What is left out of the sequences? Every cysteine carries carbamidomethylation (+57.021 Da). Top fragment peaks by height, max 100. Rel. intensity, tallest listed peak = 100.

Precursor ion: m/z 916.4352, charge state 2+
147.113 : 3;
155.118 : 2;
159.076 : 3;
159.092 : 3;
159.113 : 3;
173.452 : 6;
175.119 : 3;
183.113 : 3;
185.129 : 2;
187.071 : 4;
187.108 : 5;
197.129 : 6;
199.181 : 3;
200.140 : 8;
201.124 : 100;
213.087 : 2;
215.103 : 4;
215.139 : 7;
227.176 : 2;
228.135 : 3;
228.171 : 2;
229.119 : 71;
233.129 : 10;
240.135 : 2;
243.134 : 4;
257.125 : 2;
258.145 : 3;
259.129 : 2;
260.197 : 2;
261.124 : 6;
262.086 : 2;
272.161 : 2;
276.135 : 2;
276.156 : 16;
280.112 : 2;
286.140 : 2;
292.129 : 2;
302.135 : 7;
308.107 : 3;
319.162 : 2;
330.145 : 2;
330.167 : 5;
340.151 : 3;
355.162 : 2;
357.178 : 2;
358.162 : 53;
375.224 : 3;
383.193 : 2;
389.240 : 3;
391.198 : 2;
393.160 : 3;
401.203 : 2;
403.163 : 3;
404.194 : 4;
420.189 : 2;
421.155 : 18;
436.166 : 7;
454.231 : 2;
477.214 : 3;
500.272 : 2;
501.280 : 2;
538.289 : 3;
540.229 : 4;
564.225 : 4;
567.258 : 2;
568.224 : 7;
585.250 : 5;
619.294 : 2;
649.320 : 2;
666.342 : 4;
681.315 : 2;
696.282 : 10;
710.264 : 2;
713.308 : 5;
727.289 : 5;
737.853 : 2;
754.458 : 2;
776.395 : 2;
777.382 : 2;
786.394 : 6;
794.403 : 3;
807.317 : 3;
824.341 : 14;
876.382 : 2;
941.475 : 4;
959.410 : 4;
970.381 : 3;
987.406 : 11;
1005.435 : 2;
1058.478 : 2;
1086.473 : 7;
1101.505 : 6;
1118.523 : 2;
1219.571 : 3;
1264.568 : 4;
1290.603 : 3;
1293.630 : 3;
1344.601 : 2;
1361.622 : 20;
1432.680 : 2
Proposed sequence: DIEIPYCFQQYVKE (0.99)
Formula: C84H122N18O26S | Monoisotopic mass: 1830.8498 Da | Precursor mass error: +3.3 ppm | Bond coverage: 11 of 13 | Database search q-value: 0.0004 | From protein: Uncharacterized protein (HMPREF0397_0703, D5RBW8) | Position in protein: 295-308 | Species: Fusobacterium nucleatum | Measured neutral mass: 1830.856 Da | Order not shown by the fragments: D1-I2, K13-E14
Peak labels: 201.124: a2, 215.139: int(IE-CO), 228.171: int(VK), 229.119: b2, 233.129: int(PY-CO), 243.134: int(IE), 257.125: int(QQ), 258.145: y2-H2O, 259.129: y2-NH3, 261.124: int(PY), 276.135: int(FQ), 276.156: y2, 280.112: int(CF-CO), 292.129: int(QY), 308.107: int(CF), 330.167: a3, 340.151: b3-H2O, 358.162: b3, 375.224: y3, 391.198: int(QYV), 404.194: int(FQQ), 420.189: int(QQY), 421.155: int(PYC), 436.166: int(CFQ), 538.289: y4, 564.225: int(CFQQ), 567.258: int(FQQY), 568.224: int(PYCF), 649.320: y5-NH3, 666.342: y5, 681.315: y10++, 696.282: int(PYCFQ), 737.853: y11++, 776.395: y6-H2O, 777.382: y6-NH3, 794.403: y6, 824.341: int(PYCFQQ), 941.475: y7, 1101.505: y8, 1264.568: y9, 1344.601: y10-NH3, 1361.622: y10

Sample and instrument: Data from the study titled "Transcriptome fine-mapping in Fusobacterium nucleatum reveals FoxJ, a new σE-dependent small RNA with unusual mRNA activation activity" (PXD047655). The sample was obtained from Fusobacterium nucleatum subsp. nucleatum ATCC 23726. Sample conditions: strain: ATCC 23726; material: cells; genome: NZ_CP028109.1. The protease used was trypsin. Instrument used: Orbitrap Fusion. Fragmentation used: HCD.